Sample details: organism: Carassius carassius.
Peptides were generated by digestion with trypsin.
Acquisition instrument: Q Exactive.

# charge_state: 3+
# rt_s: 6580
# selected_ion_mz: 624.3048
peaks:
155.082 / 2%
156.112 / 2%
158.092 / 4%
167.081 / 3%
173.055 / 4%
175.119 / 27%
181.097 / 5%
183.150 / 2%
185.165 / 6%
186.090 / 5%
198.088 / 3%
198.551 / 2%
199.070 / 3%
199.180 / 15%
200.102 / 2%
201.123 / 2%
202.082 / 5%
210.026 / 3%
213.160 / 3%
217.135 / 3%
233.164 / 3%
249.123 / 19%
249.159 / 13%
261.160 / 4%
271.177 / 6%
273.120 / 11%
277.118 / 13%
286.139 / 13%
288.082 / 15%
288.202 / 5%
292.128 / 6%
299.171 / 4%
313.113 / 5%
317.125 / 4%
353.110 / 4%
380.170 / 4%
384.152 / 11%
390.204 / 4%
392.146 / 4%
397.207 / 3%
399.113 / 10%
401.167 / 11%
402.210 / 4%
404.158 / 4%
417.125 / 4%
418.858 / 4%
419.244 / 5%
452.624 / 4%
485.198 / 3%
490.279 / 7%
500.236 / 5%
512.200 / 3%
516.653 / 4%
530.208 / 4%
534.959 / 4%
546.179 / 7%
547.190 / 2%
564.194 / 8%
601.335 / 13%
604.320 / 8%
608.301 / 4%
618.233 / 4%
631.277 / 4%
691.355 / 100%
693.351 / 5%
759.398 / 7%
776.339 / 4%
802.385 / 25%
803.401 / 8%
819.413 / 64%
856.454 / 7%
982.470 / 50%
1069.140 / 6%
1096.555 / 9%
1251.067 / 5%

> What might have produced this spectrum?
FEDGDLVLYQSNAMLR (high)

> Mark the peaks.
y1-17 158.092, internal-DG 173.055, y1 175.119, internal-LV-28 185.165, internal-SN 202.082, internal-LV 213.160, a2 249.123, y2-17 271.177, internal-SNA 273.120, b2 277.118, internal-GDL 286.139, internal-DGD 288.082, y2 288.202, internal-YQ 292.128, internal-NAM 317.125, b3 392.146, internal-DGDL 401.167, y3-17 402.210, internal-SNAM 404.158, internal-EDGD 417.125, y3 419.244, y4 490.279, b5-18 546.179, b5 564.194, y5 604.320, y6 691.355, b7 776.339, y7-17 802.385, y7 819.413, y8 982.470